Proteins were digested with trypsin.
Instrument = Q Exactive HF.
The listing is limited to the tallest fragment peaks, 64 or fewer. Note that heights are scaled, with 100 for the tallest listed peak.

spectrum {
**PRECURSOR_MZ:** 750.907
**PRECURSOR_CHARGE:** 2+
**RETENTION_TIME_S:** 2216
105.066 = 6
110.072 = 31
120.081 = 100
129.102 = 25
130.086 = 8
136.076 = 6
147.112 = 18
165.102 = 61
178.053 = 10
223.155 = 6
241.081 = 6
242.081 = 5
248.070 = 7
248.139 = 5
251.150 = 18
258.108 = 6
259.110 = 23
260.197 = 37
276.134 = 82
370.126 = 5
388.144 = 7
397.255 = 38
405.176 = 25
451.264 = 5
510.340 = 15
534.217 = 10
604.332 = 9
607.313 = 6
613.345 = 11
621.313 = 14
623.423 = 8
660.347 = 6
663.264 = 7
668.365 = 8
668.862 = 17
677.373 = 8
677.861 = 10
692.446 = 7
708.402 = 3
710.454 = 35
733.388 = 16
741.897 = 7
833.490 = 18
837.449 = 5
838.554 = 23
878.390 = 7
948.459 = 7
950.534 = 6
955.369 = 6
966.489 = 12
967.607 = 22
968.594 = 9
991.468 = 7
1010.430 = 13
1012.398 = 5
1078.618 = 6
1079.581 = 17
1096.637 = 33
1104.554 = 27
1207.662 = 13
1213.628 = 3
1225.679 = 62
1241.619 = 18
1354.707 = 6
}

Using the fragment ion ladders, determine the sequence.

Given a precursor m/z of 750.907 and a charge of 2+, the neutral mass equals 1499.799 Da.

y series from the C-terminal end, starting value H2O + H+ (19.018):
y1 147.112: +128.094 = K
y2 260.197: +113.085 = L/I
y3 397.255: +137.058 = H
y4 510.340: +113.085 = L/I
y5 623.423: +113.083 = L/I
y6 710.454: +87.031 = S
y7 838.554: +128.100 = K
y8 967.607: +129.053 = E
y9 1096.637: +129.030 = E
y10 1225.679: +129.042 = E
Mass difference, last y ion to MH+: 275.13 = tentatively F + Q, or K + M(+15.99), order unknown

b-ion series, N-terminus onward, starting at 1.007 (a proton):
b2 276.134: +275.127 = tentatively F + Q, or K + M(+15.99), order unknown
b3 405.176: +129.042 = E
b4 534.217: +129.041 = E
b5 663.264: +129.047 = E
b7 878.390: +215.126 = tentatively K + S, order unknown
b8 991.468: +113.078 = L/I
b9 1104.554: +113.086 = L/I
b10 1241.619: +137.065 = H
b11 1354.707: +113.088 = L/I
MH+ - H2O - last b ion: 128.09 = K

So far the sequence reads {275.127}EEEKSLLHLK, with masses in place of the unread parts. L is written for L/I.

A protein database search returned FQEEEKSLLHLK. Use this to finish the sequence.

275.127: FQ, 275.127 by calculation
The whole peptide comes to 1499.798 Da, against 1499.799 measured.

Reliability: almost certain, 99%
Fragment matches: 110.072: immonium H; 120.081: immonium F; 129.102: y1-H2O; 130.086: y1-NH3; 147.112: y1; 223.155: internal LH-CO; 248.139: a2; 251.150: internal LH; 258.108: internal QE; 259.110: b2-NH3; 260.197: y2; 276.134: b2; 397.255: y3; 405.176: b3; 451.264: internal SLLH; 510.340: y4; 534.217: b4; 604.332: y10-H2O²⁺; 613.345: y10²⁺; 621.313: b10²⁺; 623.423: y5; 663.264: b5; 668.365: y11-H2O²⁺; 668.862: y11-NH3²⁺; 677.373: y11²⁺; 677.861: b11²⁺; 692.446: y6-H2O; 710.454: y6; 741.897: precursor-H2O²⁺; 838.554: y7; 878.390: b7; 967.607: y8; 991.468: b8; 1078.618: y9-H2O; 1096.637: y9; 1104.554: b9; 1207.662: y10-H2O; 1213.628: a10; 1225.679: y10; 1241.619: b10; 1354.707: b11